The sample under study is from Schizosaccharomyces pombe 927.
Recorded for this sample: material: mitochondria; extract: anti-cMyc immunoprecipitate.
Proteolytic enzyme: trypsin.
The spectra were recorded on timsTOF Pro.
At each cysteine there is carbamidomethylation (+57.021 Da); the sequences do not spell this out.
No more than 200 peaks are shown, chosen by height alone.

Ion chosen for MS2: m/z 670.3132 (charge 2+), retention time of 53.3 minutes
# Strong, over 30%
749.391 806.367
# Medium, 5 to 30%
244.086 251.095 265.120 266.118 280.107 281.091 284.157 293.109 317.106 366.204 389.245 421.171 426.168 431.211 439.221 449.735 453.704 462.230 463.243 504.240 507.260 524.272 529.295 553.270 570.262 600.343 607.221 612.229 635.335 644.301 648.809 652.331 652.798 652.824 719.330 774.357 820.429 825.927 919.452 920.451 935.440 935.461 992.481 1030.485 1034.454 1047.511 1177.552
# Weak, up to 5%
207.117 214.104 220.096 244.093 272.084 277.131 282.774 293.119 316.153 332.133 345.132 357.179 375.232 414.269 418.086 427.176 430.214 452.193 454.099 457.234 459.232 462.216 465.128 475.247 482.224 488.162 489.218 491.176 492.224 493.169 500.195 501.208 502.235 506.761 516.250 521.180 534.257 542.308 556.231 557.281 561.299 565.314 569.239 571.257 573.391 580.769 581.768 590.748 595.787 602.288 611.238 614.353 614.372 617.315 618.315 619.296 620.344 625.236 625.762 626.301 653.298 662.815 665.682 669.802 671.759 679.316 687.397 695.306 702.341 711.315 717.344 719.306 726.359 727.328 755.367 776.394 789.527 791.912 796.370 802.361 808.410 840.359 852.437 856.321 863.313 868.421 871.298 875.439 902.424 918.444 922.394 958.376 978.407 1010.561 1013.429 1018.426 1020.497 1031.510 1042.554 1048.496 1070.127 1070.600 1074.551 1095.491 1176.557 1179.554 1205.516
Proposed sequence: YEQLSQEWEK
Confidence: confident
Mods: none; Monoisotopic mass: 1338.6092 Da; Error: +2.0 ppm; Intensity explained: 17%; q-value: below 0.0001; From protein: Protein get1 (get1, Q9HGM2); Organism: Schizosaccharomyces pombe; Observed mass: 1338.612 Da
Labelled peaks: a2 265.120 | b2 293.109 | b3 421.171 | y3 462.230 | b4-H2O 516.250 | b4 534.257 | y5 719.330 | y6 806.367 | y7-NH3 902.424 | y7 919.452 | y8-NH3 1030.485 | y8 1047.511 | y9 1176.557
Likely also present: DSSLDAPVSYQR (2+, m/z 669.32): y4 553.270 | y6 749.391 | y7 820.429 | y8 935.461